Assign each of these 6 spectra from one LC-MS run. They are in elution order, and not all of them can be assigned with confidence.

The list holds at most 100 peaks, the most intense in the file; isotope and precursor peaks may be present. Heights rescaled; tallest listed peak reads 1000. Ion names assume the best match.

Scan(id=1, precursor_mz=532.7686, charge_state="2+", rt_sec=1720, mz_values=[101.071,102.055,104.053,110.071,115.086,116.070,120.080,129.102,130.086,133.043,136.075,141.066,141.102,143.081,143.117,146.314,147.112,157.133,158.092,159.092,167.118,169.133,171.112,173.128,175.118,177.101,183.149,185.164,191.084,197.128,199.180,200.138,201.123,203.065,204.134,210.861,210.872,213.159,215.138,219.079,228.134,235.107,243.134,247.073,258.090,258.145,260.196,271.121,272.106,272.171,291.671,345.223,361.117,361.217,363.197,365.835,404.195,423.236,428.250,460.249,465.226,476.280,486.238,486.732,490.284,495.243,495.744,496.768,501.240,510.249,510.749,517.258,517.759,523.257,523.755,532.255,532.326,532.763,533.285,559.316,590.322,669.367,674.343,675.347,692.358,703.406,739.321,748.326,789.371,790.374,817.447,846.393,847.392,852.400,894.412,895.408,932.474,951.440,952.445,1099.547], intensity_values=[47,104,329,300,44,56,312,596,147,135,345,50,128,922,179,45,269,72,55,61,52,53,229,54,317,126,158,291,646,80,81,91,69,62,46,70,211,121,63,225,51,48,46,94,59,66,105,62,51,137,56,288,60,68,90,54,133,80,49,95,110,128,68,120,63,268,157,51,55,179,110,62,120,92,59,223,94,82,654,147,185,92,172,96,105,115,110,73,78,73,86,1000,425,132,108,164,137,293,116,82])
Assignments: 102.055 immonium E; 104.053 immonium M; 129.102 y1-H2O; 130.086 y1-NH3; 143.117 a2; 147.112 y1; 171.112 b2; 258.145 b3; 260.196 y2; 404.195 y7(2+); 490.284 y4; 532.763 p(2+); 674.343 y6-H2O; 675.347 y6-H2O+i; 692.358 y6; 789.371 y7-H2O; 790.374 y7-H2O+i; 894.412 y8; 951.440 y9; 952.445 y9+i
Best hit: IGSDAMTEIK (prob. 0.95)
Elemental formula: C44H77N11O17S | Precursor error: +0.6 ppm | Matched intensity: 22% | Order not shown by the fragments: A5-M6, T7-E8

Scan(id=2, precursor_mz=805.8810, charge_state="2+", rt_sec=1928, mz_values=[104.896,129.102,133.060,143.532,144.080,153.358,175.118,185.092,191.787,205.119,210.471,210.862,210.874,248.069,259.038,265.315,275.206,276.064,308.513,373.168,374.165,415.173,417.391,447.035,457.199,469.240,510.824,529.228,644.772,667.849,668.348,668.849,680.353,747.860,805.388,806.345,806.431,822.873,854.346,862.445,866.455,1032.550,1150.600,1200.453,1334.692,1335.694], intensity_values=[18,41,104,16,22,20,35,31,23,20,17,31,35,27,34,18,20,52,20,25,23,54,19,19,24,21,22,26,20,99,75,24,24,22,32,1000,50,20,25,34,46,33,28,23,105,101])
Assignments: no assignments
Best hit: no peptide assigned

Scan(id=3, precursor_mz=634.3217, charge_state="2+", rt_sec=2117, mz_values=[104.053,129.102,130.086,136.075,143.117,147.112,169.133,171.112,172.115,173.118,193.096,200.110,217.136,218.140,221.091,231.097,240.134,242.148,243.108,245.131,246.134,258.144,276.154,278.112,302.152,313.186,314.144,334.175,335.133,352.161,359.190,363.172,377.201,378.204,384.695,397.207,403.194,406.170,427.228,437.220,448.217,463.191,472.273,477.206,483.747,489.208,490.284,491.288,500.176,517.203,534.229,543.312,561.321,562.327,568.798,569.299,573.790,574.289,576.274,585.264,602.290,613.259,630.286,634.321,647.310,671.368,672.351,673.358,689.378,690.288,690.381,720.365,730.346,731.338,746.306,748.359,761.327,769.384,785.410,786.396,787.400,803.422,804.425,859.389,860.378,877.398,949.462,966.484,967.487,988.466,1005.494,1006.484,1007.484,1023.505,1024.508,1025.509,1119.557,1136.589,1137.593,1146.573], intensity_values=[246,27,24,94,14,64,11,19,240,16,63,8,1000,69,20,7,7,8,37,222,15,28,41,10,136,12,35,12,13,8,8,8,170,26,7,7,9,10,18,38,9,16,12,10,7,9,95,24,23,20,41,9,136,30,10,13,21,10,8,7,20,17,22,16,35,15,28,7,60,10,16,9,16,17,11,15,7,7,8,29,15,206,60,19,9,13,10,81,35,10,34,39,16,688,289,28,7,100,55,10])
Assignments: no assignments
Best hit: unidentified

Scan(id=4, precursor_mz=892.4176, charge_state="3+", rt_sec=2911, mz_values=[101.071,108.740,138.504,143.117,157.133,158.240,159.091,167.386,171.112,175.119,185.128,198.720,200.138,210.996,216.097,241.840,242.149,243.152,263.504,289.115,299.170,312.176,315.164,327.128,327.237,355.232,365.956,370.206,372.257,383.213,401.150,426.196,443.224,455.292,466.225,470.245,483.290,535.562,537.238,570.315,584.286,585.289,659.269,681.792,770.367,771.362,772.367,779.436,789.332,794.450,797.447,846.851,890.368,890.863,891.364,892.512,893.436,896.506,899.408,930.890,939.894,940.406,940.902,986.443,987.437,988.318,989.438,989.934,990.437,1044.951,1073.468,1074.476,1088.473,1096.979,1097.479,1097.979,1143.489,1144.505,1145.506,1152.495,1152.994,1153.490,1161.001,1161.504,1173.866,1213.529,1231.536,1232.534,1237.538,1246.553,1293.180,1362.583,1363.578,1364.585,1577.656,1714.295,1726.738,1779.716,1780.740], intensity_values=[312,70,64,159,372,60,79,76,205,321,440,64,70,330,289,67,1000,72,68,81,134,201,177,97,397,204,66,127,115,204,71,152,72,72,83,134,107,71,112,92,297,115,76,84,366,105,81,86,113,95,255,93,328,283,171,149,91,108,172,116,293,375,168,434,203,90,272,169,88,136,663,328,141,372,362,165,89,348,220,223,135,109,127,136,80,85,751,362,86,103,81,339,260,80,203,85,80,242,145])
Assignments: no assignments
Best hit: no peptide assigned

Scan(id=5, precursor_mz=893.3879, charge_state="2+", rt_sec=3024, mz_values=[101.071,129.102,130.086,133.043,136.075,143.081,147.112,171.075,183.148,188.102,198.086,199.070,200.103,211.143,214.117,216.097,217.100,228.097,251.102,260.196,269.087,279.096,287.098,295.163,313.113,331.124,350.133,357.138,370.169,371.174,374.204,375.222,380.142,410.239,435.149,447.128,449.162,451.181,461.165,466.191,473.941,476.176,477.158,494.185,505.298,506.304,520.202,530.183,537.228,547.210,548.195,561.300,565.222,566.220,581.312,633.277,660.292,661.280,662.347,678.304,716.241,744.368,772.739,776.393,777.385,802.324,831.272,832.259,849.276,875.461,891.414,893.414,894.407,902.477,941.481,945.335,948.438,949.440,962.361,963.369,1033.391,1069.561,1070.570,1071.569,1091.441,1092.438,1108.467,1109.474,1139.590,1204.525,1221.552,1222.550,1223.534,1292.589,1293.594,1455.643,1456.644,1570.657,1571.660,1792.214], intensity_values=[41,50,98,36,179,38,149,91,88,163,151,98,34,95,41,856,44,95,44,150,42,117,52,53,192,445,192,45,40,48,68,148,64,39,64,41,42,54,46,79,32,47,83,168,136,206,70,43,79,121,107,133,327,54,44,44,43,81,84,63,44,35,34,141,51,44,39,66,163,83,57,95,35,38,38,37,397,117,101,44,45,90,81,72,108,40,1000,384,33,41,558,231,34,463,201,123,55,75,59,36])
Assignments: 101.071 immonium Q; 129.102 y1-H2O; 130.086 y1-NH3; 136.075 immonium Y; 147.112 y1; 188.102 a2; 198.086 b2-H2O; 199.070 b2-NH3; 216.097 b2; 217.100 b2+i; 313.113 b3-H2O; 331.124 b3; 466.191 a4; 476.176 b4-H2O; 477.158 b4-NH3; 494.185 b4; 1292.589 y12; 1293.594 y12+i; 1455.643 y13; 1456.644 y13+i
Best hit: SQDYGSALSENKDEDK (prob. 0.50)

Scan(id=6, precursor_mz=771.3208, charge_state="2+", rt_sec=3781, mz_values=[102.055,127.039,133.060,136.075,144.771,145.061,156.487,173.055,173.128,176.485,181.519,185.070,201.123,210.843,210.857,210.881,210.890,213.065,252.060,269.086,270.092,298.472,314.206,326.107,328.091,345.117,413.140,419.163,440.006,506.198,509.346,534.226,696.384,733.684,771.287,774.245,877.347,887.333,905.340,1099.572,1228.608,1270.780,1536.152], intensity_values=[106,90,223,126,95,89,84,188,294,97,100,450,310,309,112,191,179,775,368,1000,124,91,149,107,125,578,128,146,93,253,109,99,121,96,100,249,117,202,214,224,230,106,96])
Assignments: no assignments
Best hit: not identified

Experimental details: Organism of origin: Actinia fragacea. Digested with trypsin. Instrument used: Q Exactive HF.